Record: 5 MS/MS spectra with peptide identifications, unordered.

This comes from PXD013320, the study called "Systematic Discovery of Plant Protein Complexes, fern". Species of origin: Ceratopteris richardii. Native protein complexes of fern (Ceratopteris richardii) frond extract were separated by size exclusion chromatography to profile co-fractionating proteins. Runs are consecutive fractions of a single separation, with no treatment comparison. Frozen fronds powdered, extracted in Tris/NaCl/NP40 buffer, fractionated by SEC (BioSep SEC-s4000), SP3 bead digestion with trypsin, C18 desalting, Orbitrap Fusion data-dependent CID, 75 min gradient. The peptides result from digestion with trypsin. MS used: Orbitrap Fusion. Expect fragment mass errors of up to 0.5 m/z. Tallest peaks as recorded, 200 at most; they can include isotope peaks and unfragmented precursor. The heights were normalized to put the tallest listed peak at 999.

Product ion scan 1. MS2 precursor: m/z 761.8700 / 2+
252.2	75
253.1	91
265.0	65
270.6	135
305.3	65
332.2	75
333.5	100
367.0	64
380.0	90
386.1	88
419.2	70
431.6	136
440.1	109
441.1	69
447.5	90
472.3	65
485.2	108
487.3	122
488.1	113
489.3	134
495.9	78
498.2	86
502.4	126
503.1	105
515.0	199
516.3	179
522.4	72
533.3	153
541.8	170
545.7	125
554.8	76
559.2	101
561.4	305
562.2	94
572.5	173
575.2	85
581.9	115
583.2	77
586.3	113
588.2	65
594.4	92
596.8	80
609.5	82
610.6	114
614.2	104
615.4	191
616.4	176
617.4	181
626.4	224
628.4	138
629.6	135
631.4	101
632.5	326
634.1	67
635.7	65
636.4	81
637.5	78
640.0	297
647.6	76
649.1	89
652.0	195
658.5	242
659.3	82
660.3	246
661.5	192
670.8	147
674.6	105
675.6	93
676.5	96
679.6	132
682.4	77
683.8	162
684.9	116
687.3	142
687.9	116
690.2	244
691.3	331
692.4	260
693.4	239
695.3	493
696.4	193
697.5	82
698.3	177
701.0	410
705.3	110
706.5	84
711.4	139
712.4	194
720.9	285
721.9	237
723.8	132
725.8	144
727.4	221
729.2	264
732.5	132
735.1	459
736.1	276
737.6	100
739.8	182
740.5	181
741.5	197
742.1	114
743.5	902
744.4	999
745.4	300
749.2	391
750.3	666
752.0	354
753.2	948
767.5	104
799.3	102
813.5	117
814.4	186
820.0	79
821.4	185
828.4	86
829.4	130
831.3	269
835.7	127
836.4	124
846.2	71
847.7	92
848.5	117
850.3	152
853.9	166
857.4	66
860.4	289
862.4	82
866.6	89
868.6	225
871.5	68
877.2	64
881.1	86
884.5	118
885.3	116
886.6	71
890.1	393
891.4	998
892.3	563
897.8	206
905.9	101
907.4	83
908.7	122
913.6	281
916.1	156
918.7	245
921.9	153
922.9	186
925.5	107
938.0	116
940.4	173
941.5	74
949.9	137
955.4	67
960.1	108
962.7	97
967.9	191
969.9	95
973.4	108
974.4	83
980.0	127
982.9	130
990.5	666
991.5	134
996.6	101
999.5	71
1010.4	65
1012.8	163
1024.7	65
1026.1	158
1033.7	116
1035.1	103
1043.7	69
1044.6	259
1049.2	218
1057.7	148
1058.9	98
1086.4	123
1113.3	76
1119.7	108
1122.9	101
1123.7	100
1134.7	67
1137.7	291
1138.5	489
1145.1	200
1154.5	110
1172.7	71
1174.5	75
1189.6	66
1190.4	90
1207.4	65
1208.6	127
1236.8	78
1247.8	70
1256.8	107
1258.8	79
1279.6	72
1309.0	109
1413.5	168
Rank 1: ENAAFVQAMEVTGR
Probability: 99%
Calculated mass: 1521.7246 Da; Mass error: +0.6 ppm; Measured neutral mass: 1521.725 Da; Residues the ladder does not order: E1-N2, Q7-M9, E10-R14
Assignments: 561.4 -> y5; 891.4 -> y8; 990.5 -> y9; 495.9 -> y9^2+; 1137.7 -> y10; 1208.6 -> y11; 1279.6 -> y12; 533.3 -> b5; 632.5 -> b6; 516.3 -> b5-17; 615.4 -> b6-17; 813.5 -> b8-18; 1172.7 -> b11-18; 753.2 -> p-18^2+; 892.3 -> y8 13C; 991.5 -> y9 13C

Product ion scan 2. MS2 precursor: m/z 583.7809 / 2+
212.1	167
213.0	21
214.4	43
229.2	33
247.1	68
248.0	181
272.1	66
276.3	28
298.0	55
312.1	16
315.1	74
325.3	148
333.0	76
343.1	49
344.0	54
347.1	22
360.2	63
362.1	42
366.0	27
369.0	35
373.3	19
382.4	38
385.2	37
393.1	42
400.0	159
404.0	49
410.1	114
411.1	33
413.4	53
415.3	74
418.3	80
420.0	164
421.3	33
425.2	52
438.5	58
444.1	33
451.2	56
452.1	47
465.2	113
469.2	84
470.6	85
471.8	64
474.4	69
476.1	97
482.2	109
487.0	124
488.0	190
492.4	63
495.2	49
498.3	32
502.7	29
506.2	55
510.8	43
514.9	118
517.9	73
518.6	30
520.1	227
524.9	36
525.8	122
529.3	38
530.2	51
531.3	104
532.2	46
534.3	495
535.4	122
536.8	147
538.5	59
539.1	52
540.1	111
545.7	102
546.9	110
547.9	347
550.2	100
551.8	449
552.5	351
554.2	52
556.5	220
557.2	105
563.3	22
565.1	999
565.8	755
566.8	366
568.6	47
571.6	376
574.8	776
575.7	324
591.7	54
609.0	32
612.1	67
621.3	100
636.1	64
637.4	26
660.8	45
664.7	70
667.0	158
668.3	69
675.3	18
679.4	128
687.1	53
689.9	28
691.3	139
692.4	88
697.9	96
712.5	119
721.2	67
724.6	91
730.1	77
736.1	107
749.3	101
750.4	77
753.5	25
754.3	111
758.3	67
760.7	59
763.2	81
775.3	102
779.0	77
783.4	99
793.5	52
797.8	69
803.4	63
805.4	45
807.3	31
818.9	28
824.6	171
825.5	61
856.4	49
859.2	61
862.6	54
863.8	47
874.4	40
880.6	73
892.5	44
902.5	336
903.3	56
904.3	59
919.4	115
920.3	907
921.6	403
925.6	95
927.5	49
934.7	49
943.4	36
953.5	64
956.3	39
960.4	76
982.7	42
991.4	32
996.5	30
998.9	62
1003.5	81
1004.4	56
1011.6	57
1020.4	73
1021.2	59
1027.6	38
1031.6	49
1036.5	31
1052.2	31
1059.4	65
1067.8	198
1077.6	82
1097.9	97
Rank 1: VM[Oxidation]DNC[Carbamidomethyl]LAVTK
Probability: 99%
Calculated mass: 1165.5471 Da; Mass error: +0.1 ppm; Measured neutral mass: 1165.547 Da; Residues the ladder does not order: none
Assignments: 248.0 -> y2; 347.1 -> y3; 418.3 -> y4; 531.3 -> y5; 691.3 -> y6; 805.4 -> y7; 920.3 -> y8; 534.3 -> y9^2+; 247.1 -> b2; 362.1 -> b3; 476.1 -> b4; 636.1 -> b5; 749.3 -> b6; 919.4 -> b8; 1020.4 -> b9; 344.0 -> b3-18; 574.8 -> p-18^2+; 532.2 -> y5 13C; 1021.2 -> b9 13C

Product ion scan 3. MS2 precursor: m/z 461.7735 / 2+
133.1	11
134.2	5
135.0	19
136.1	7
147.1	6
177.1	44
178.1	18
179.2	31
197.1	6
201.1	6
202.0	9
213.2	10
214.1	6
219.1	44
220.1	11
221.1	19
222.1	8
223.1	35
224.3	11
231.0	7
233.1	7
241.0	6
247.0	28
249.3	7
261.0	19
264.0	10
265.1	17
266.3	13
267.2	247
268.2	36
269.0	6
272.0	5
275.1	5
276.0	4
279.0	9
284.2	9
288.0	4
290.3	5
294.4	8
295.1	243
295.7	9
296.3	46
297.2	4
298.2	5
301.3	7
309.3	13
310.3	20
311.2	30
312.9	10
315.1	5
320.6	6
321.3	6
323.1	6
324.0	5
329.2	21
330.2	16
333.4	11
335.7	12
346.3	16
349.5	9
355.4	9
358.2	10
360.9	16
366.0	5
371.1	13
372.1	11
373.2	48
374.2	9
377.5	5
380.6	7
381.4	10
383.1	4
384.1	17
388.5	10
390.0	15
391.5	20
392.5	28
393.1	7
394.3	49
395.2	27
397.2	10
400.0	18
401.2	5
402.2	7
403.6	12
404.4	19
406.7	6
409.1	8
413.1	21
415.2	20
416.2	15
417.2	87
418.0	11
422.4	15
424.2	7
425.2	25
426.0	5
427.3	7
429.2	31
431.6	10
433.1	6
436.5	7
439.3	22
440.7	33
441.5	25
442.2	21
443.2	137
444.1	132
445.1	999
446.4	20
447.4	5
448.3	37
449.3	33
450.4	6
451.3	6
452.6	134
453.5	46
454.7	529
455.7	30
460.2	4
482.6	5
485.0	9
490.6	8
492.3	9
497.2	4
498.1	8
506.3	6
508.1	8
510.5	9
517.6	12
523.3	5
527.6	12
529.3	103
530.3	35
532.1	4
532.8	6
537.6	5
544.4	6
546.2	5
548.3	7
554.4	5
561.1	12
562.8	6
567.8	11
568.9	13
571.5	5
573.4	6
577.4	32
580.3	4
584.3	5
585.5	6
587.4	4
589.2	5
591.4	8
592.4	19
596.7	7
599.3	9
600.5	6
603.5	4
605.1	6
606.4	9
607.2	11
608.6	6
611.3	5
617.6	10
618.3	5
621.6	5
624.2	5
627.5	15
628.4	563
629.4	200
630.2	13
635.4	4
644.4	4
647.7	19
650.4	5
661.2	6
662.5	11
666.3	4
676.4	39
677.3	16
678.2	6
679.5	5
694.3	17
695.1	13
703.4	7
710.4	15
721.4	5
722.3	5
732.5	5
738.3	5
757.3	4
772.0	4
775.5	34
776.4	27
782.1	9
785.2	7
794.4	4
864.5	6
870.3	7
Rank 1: FFVSPVVK
Probability: 95%
Calculated mass: 921.5324 Da; Mass error: +0.1 ppm; Measured neutral mass: 921.532 Da; Residues the ladder does not order: S4-V7
Assignments: 529.3 -> y5; 628.4 -> y6; 775.5 -> y7; 295.1 -> b2; 394.3 -> b3; 776.4 -> b7; 425.2 -> y4-17; 267.2 -> a2; 452.6 -> p-18^2+; 426.0 -> y4-17 13C; 530.3 -> y5 13C; 629.4 -> y6 13C

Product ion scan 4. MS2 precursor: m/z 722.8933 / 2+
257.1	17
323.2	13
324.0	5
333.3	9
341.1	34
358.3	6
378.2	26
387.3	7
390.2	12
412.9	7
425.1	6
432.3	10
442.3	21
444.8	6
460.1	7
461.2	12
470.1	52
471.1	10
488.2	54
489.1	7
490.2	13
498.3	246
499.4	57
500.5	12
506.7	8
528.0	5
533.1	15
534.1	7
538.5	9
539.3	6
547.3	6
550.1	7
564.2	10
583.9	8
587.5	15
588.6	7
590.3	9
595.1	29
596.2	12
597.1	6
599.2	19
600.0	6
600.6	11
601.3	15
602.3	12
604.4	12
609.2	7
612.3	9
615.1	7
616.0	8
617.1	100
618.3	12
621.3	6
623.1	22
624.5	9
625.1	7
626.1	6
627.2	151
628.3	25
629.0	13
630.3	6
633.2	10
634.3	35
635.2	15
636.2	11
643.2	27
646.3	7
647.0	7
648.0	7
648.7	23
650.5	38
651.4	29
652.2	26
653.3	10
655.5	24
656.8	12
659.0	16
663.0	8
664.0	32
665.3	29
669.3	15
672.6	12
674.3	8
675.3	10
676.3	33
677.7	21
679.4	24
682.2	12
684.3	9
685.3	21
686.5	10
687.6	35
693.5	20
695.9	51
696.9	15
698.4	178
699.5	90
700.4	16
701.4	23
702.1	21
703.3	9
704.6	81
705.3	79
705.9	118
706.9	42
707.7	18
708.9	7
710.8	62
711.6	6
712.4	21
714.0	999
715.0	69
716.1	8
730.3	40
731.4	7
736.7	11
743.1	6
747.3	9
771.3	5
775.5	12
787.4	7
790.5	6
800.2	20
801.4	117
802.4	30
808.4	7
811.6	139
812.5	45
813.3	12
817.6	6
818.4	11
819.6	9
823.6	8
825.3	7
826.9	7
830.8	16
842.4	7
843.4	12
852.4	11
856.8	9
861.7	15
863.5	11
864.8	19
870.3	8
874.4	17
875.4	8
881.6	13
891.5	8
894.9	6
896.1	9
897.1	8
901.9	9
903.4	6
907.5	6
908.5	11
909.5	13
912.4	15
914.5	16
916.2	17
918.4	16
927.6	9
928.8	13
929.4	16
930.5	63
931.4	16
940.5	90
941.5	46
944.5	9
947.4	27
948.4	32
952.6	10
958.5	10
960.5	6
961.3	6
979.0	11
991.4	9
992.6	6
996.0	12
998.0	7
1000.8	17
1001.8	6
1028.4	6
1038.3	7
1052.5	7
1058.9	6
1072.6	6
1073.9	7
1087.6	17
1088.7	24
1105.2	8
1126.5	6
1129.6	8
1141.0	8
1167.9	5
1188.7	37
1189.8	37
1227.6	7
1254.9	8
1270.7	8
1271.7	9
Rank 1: QQTFELAEPLLR
Probability: 99%
Calculated mass: 1443.7722 Da; Mass error: -0.1 ppm; Measured neutral mass: 1443.772 Da; Residues the ladder does not order: T3-F4, P9-R12
Assignments: 498.3 -> y4; 627.2 -> y5; 698.4 -> y6; 811.6 -> y7; 940.5 -> y8; 1188.7 -> y10; 634.3 -> b5; 947.4 -> b8; 341.1 -> b3-17; 488.2 -> b4-17; 617.1 -> b5-17; 730.3 -> b6-17; 801.4 -> b7-17; 930.5 -> b8-17; 714.0 -> p-18^2+; 489.1 -> b4-17 13C; 499.4 -> y4 13C; 618.3 -> b5-17 13C; 628.3 -> y5 13C; 635.2 -> b5 13C; 699.5 -> y6 13C; 731.4 -> b6-17 13C; 802.4 -> b7-17 13C; 812.5 -> y7 13C; 931.4 -> b8-17 13C; 941.5 -> y8 13C

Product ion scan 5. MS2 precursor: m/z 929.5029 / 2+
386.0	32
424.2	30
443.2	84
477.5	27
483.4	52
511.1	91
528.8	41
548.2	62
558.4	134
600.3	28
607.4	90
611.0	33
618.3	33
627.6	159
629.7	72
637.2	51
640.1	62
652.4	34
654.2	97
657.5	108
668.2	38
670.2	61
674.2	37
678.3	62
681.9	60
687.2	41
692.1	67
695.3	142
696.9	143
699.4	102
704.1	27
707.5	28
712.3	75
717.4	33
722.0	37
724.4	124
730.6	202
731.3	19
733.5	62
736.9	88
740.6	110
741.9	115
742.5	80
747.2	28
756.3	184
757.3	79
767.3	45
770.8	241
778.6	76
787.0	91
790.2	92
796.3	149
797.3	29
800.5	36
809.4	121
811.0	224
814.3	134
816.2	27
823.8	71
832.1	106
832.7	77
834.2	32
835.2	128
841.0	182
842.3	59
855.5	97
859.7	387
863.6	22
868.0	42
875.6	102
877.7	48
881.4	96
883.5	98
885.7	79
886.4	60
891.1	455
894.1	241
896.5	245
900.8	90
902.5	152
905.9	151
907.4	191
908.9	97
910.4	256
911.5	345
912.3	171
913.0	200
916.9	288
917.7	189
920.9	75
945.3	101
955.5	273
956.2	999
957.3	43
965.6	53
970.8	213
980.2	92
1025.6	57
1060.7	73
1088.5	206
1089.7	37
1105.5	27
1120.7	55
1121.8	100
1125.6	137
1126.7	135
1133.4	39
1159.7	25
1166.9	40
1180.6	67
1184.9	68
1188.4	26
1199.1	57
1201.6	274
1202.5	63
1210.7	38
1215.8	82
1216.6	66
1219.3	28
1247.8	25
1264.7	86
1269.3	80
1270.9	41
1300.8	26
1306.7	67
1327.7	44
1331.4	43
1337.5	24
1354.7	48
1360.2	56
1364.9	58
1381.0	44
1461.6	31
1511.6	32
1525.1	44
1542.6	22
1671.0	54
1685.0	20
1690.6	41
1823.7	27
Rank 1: YALPLVIPPESTETATR
Probability: 90%
Calculated mass: 1856.9884 Da; Mass error: +1.5 ppm; Measured neutral mass: 1856.991 Da; Residues the ladder does not order: Y1-L5, P8-S11, T12-R17
Assignments: 678.3 -> y6; 1088.5 -> y10; 1201.6 -> y11; 1300.8 -> y12; 558.4 -> b5; 657.5 -> b6; 1180.6 -> b11; 742.5 -> a7; 1202.5 -> y11 13C